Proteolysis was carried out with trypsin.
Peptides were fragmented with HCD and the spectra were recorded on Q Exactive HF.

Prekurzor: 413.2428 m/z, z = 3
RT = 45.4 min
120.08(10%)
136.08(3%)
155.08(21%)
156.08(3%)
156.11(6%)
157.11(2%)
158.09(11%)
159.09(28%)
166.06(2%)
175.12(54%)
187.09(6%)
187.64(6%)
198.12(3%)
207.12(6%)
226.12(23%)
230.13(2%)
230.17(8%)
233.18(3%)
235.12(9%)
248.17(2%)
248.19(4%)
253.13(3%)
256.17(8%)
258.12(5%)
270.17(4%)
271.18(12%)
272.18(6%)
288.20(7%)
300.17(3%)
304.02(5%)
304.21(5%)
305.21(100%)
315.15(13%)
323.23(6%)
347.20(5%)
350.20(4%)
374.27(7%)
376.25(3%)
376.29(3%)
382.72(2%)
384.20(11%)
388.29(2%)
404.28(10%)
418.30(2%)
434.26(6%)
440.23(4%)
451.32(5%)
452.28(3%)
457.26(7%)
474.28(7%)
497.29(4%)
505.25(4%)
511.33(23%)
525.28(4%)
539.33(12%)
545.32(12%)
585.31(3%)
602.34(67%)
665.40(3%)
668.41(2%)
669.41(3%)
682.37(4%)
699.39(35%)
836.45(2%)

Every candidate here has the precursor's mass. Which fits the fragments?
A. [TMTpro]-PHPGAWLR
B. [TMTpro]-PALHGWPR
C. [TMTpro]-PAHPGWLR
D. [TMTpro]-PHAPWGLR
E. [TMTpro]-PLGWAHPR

A - [TMTpro]-PHPGAWLR. In terms of matched b and y ions, the counts are 12 for A, 3 for B, 5 for C, 7 for D and 3 for E.

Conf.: 99%
Annotated peaks:
y1 175.12
y2 288.20
y3 474.28
y4 545.32
y5 602.34
y6 699.39
y6^2 350.20
y7 836.45
b2 539.33
b2^2 270.17
b4^2 347.20
b5^2 382.72
y1-18 157.11
y1-17 158.09
y2-17 271.18
y3-17 457.26
y5-17 585.31
y6-17 682.37
a1 374.27
a2 511.33
internal PG 155.08
internal HP-28 207.12
internal PGA 226.12
internal AW-28 230.13
internal HP 235.12
internal AW 258.12
internal WL-28 272.18
internal WL 300.17
internal GAW 315.15
internal PGAWL 525.28
Imm-W 159.09
tag ion 305.21